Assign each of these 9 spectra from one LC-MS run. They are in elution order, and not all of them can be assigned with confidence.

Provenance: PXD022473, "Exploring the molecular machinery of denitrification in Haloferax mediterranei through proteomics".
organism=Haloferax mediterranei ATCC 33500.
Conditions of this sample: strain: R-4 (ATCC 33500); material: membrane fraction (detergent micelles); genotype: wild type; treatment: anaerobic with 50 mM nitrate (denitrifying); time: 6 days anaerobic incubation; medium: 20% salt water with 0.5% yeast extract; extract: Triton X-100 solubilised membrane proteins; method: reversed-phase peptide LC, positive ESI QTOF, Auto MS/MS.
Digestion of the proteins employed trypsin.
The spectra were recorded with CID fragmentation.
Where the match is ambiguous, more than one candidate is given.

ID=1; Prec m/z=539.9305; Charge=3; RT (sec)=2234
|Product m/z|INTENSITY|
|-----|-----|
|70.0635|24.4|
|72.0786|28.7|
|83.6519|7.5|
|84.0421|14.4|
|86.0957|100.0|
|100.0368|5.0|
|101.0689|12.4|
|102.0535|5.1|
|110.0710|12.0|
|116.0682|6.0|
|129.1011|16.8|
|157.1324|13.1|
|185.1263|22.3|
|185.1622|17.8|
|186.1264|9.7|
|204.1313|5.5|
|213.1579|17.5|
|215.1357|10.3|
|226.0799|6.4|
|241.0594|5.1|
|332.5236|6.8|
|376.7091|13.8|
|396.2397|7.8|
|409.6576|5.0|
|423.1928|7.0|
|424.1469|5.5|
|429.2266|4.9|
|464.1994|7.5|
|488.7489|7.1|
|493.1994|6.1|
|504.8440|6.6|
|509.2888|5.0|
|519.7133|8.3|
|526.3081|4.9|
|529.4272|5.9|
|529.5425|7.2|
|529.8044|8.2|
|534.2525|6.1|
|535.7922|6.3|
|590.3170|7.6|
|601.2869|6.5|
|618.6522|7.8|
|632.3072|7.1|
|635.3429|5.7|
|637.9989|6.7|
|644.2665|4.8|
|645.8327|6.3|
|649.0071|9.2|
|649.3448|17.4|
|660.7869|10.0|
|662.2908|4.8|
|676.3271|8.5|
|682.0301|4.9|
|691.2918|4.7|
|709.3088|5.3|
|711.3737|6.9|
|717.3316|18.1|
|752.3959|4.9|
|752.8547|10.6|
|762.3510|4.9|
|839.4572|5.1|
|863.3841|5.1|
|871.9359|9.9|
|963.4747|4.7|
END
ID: LALTQEEAEEYHGK, 90%
Fragment ions: {"L/I immonium": 86.0957, "b2": 185.1263, "y12^2+": 717.3316, "y1-18": 129.1011, "a2": 157.1324, "H immonium": 110.0710, "y13^2+": 752.8547, "y11^2+": 660.7869, "parent-17^3+": 534.2525, "y2": 204.1313, "E immonium": 102.0535, "y6": 762.3510}

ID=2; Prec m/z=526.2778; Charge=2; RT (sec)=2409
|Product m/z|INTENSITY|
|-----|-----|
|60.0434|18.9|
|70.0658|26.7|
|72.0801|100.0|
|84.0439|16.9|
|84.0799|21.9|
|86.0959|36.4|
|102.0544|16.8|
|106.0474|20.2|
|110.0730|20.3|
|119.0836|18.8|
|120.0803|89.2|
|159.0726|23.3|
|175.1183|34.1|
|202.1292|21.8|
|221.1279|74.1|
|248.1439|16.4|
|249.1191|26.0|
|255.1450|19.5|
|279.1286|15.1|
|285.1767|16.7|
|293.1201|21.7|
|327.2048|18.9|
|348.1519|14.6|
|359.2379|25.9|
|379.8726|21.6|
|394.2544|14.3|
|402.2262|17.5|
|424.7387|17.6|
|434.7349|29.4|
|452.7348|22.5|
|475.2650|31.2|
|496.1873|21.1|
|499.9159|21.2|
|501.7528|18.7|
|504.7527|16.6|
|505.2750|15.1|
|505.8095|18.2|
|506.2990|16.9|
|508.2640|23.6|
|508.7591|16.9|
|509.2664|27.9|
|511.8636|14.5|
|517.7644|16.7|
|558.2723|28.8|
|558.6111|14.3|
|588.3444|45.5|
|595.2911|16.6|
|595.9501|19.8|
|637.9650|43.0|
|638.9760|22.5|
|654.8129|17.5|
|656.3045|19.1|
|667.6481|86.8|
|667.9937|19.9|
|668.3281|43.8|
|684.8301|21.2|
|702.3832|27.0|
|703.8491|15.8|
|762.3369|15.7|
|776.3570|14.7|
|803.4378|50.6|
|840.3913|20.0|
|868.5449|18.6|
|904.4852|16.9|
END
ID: FTTNLNVSR, 99%
Fragment ions: {"V immonium": 72.0801, "F immonium": 120.0803, "a2": 221.1279, "y7": 803.4378, "y5": 588.3444, "L/I immonium": 86.0959, "y1": 175.1183, "y4": 475.2650, "y6": 702.3832, "b2": 249.1191, "LNV internal": 327.2048, "S immonium": 60.0434, "y7^2+": 402.2262, "y8": 904.4852, "parent-17^2+": 517.7644}

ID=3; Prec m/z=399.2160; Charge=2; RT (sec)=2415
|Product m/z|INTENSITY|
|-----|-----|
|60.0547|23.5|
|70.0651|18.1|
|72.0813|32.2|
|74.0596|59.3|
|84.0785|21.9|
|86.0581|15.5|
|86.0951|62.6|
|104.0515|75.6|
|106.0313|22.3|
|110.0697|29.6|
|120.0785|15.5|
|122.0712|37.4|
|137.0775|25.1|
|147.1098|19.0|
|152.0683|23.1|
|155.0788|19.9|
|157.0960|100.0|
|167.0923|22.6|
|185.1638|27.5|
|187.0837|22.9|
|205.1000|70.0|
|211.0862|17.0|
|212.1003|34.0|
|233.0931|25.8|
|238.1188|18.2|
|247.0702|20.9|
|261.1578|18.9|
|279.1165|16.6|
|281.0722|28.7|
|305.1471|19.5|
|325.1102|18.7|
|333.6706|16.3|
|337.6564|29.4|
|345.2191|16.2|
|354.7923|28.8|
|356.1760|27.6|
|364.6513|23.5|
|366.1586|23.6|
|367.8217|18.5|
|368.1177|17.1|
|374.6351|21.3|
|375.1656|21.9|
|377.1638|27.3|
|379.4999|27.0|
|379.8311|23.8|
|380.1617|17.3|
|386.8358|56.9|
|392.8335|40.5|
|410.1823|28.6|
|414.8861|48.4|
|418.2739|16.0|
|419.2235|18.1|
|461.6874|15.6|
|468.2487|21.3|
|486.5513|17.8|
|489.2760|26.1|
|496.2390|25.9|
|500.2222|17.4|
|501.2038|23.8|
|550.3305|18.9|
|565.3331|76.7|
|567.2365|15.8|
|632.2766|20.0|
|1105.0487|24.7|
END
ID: TMFLASK, 65%
Fragment ions: {"y5": 565.3331, "M immonium": 104.0515, "a2": 205.1000, "L/I immonium": 86.0951, "a1": 74.0596, "b2": 233.0931, "b3": 380.1617, "y4": 418.2739, "F immonium": 120.0785}

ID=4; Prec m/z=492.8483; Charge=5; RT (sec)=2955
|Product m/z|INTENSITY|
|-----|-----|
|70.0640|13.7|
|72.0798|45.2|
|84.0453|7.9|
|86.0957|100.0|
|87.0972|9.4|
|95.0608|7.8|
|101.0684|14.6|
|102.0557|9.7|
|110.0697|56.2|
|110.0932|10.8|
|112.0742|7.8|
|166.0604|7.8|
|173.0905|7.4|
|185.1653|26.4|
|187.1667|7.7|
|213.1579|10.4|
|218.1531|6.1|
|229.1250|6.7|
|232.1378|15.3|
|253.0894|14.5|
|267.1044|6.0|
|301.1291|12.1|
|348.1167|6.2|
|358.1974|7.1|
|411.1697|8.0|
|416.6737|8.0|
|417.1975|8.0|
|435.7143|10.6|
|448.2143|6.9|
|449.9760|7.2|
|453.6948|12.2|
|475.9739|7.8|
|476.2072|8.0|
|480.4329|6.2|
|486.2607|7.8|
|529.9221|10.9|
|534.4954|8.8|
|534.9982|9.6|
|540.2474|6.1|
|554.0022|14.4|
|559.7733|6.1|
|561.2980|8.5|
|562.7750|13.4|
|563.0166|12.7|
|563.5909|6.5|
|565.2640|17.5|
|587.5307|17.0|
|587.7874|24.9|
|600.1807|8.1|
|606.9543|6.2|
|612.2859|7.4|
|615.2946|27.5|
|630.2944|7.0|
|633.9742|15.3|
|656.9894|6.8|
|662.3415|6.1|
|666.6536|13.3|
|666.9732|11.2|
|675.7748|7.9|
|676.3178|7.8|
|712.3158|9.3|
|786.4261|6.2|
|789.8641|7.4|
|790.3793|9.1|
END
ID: LVIHYQQPHDPYAHEALSEGR, 90%
Fragment ions: {"L/I immonium": 86.0957, "H immonium": 110.0697, "V immonium": 72.0798, "y11^2+": 615.2946, "a2": 185.1653, "b16^3+": 633.9742, "y2": 232.1378, "P immonium": 70.0640, "HY internal": 301.1291, "b2": 213.1579, "E immonium": 102.0557, "y18^3+": 712.3158, "y5": 561.2980, "E-18 immonium": 84.0453, "y16^3+": 612.2859, "y14^2+": 789.8641, "y4": 448.2143}

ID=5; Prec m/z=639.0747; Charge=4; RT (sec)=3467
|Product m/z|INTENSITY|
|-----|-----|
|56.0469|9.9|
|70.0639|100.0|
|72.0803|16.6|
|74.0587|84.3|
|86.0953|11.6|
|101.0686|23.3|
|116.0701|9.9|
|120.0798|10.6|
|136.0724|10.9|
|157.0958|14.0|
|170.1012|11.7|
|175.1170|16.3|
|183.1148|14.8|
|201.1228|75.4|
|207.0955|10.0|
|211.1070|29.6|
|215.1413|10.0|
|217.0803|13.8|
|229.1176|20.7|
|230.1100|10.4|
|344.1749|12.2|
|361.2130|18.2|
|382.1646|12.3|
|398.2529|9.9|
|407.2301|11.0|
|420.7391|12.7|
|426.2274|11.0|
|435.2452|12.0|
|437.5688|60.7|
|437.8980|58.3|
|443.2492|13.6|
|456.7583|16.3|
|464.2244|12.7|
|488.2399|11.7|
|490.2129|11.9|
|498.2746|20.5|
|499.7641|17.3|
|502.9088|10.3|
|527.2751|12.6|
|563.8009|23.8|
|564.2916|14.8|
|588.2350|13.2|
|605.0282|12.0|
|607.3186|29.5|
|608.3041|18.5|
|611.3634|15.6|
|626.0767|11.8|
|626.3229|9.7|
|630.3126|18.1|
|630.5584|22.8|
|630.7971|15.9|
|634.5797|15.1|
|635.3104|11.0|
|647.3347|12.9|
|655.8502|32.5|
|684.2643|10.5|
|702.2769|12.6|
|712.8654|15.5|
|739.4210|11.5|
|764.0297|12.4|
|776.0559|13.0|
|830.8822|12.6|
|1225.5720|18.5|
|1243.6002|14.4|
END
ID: EVTLVHSFTDNPSGASATQIHSVR, 99%
Fragment ions: {"P immonium": 70.0639, "T immonium": 74.0587, "a2": 201.1228, "y13^3+": 437.5688, "y13^2+": 655.8502, "b2-18": 211.1070, "y12^2+": 607.3186, "y11^2+": 563.8009, "b2": 229.1176, "y4": 498.2746, "b11-18": 1225.5720, "y3": 361.2130, "y9^2+": 499.7641, "V immonium": 72.0803, "y1": 175.1170, "y5": 611.3634, "y14^2+": 712.8654, "parent-18^4+": 634.5797, "b11": 1243.6002, "TD internal": 217.0803, "b4": 443.2492, "y13-17^2+": 647.3347, "y7^2+": 420.7391, "L/I immonium": 86.0953, "y6": 739.4210, "F immonium": 120.0798}

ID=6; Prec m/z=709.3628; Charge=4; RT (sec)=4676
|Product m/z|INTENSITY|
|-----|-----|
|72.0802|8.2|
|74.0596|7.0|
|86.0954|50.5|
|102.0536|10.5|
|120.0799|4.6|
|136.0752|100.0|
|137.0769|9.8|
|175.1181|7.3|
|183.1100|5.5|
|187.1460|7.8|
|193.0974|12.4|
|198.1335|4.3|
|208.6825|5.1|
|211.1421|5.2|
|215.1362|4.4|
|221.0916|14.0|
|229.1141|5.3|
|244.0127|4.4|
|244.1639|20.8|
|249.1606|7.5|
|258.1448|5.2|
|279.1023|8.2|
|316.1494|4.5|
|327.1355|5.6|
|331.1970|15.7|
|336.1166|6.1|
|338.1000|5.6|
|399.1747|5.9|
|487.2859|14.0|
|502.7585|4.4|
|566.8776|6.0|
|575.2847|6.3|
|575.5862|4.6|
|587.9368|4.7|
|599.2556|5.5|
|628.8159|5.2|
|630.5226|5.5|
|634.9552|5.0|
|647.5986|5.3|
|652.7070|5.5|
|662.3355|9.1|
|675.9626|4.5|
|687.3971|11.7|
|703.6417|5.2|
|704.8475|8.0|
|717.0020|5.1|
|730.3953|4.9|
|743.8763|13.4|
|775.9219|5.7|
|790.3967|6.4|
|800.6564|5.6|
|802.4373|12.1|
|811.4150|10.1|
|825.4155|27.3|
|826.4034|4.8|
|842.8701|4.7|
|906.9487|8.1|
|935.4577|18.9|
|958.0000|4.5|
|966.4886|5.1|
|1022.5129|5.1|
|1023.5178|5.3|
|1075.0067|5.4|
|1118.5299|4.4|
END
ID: RNDLGGC[Carbamidomethyl]YIRPIAYYGYDSLGVSPK, 90%
Fragment ions: {"Y immonium": 136.0752, "L/I immonium": 86.0954, "b14^2+": 825.4155, "y2": 244.1639, "b16^2+": 935.4577, "y3": 331.1970, "YG internal": 221.0916, "y5": 487.2859, "b13^2+": 743.8763, "YG-28 internal": 193.0974, "y8": 802.4373, "y7": 687.3971, "Y immonium 13C": 137.0769, "V immonium": 72.0802, "b15^2+": 906.9487, "parent-18^4+": 704.8475, "y1^2+": 74.0596, "GYD internal": 336.1166, "YY internal": 327.1355, "y10 13C": 1023.5178, "PI internal": 211.1421, "SLG internal": 258.1448, "y10": 1022.5129, "DSL internal": 316.1494, "y10-18^2+": 502.7585}

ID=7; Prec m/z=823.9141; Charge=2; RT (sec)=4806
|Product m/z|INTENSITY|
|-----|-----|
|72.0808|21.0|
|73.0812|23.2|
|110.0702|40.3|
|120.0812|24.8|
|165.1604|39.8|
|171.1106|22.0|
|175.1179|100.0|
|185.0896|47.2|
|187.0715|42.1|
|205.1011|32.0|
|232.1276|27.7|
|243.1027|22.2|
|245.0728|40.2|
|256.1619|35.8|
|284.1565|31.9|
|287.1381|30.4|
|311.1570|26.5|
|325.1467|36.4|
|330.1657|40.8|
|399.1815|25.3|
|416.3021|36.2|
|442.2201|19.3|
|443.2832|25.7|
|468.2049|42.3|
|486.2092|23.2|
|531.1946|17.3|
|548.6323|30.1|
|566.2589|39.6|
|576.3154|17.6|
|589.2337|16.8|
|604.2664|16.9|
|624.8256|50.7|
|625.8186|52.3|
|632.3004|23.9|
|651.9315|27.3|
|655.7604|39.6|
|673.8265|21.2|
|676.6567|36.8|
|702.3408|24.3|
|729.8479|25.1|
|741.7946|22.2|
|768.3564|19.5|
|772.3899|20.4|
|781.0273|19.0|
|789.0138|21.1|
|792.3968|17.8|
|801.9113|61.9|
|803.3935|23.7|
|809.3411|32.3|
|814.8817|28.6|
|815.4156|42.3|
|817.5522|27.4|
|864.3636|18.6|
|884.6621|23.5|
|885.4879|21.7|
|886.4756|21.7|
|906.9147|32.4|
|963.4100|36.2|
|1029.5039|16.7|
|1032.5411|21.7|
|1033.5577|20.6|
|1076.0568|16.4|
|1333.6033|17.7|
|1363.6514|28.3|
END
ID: [Acetyl]-AAVDSEFGEWPLKR, 90%
Fragment ions: {"y1": 175.1179, "y10^2+": 624.8256, "b2": 185.0896, "b5-18": 468.2049, "y3": 416.3021, "a3": 256.1619, "b3": 284.1565, "y11": 1363.6514, "b4": 399.1815, "F immonium": 120.0812, "b5": 486.2092, "y7": 885.4879, "y8": 1032.5411, "y11-17^2+": 673.8265, "V immonium": 72.0808}

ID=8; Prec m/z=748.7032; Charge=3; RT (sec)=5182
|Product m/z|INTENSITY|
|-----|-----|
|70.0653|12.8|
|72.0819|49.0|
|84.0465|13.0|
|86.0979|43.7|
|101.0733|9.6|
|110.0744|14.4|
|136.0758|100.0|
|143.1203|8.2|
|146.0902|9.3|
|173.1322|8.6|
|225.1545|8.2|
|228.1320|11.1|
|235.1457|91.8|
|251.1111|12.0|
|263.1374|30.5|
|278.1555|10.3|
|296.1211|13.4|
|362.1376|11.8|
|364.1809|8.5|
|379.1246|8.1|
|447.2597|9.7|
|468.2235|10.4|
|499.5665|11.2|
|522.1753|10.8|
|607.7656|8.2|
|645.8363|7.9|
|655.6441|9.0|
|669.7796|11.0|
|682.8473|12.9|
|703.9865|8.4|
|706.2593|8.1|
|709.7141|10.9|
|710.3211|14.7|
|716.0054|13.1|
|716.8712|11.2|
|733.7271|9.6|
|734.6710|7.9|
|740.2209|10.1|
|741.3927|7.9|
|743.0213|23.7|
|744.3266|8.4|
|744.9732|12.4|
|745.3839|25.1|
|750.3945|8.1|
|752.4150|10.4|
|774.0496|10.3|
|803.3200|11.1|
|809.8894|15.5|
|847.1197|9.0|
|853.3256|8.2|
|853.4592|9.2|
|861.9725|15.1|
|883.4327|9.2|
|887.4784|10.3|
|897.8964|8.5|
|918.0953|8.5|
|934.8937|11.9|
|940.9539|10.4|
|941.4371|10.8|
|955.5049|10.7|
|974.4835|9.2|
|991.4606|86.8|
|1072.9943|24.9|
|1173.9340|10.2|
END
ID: VYTDFETVSDLSHSEFLVR, 90%
Fragment ions: {"Y immonium": 136.0758, "a2": 235.1457, "y17^2+": 991.4606, "V immonium": 72.0819, "L/I immonium": 86.0979, "b2": 263.1374, "y13^2+": 745.3839, "y18^2+": 1072.9943, "parent-17^3+": 743.0213, "y14^2+": 809.8894, "y16^2+": 940.9539, "y7": 887.4784, "y15^2+": 883.4327, "y8": 974.4835, "b3": 364.1809, "y6": 750.3945}

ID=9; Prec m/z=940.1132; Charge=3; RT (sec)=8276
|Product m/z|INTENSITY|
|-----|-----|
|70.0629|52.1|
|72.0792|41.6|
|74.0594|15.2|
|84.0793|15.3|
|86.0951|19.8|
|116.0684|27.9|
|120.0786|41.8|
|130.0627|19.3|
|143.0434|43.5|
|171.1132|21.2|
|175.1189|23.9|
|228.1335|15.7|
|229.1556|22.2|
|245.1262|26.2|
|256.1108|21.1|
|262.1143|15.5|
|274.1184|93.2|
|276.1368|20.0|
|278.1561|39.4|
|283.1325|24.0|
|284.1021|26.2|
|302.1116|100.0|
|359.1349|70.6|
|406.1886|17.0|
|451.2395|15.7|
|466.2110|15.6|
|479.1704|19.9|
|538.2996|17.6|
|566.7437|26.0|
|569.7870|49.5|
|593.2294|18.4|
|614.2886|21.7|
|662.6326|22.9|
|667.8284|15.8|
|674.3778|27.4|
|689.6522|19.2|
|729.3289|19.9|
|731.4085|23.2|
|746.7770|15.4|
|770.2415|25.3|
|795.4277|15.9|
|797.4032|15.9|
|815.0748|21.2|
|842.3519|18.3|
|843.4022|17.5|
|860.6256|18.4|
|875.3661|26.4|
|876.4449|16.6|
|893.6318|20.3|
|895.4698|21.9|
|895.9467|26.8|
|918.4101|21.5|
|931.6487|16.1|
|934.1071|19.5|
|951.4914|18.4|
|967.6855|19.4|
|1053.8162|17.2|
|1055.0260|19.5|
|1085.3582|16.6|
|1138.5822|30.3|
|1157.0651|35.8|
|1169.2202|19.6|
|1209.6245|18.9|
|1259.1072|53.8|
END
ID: DWGFSEDFIEHFVAPFYGGITLDR, 90%
Fragment ions: {"b2": 302.1116, "a2": 274.1184, "b3": 359.1349, "y22^2+": 1259.1072, "P immonium": 70.0629, "y10^2+": 569.7870, "F immonium": 120.0786, "V immonium": 72.0792, "y20^2+": 1157.0651, "y10": 1138.5822, "y6": 674.3778, "PF internal": 245.1262, "b2-18": 284.1021, "y1": 175.1189, "y7": 731.4085, "VA internal": 171.1132, "L/I immonium": 86.0951, "parent-18^3+": 934.1071, "y11": 1209.6245, "b5": 593.2294, "y8-18": 876.4449, "GGI internal": 228.1335, "T immonium": 74.0594}